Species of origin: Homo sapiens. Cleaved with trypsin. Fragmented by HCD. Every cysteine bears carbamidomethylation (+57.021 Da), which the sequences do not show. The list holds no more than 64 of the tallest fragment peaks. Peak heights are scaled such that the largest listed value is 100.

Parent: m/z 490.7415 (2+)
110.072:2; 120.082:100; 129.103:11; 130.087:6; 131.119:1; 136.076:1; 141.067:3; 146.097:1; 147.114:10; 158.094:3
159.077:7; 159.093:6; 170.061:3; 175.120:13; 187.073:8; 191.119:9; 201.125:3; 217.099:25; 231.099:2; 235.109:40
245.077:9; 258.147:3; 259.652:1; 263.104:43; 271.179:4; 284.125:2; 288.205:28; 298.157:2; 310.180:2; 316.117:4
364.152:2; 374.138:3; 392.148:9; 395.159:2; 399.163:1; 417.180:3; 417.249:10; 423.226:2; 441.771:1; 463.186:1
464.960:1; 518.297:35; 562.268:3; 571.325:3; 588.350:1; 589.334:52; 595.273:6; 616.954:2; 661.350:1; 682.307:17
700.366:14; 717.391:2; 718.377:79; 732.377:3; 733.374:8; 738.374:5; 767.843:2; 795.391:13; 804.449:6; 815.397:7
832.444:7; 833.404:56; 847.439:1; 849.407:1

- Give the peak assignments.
  175.120,y1 +R
288.205,y2 +L
417.249,y3 +Q[Deamidated]
518.297,y4 +T
259.652,y4^2+
589.334,y5 +A
718.377,y6 +E
833.404,y7 +D
263.104,b2 +FD
392.148,b3 +E
463.186,b4 +A
158.094,y1-NH3
271.179,y2-NH3
571.325,y5-H2O
700.366,y6-H2O
815.397,y7-H2O
374.138,b3-H2O
235.109,a2
364.152,a3
231.099,int TQ[Deamidated]
245.077,int DE
316.117,int DEA
120.082,Imm-F

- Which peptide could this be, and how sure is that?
  FDEATQ[Deamidated]LR - 0.99

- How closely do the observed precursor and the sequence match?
  The error is +7.5 ppm, given a calculated m/z of 490.7378.

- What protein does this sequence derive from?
  ATP-dependent 6-phosphofructokinase, liver type (PFKL, P17858), residues 367 to 374.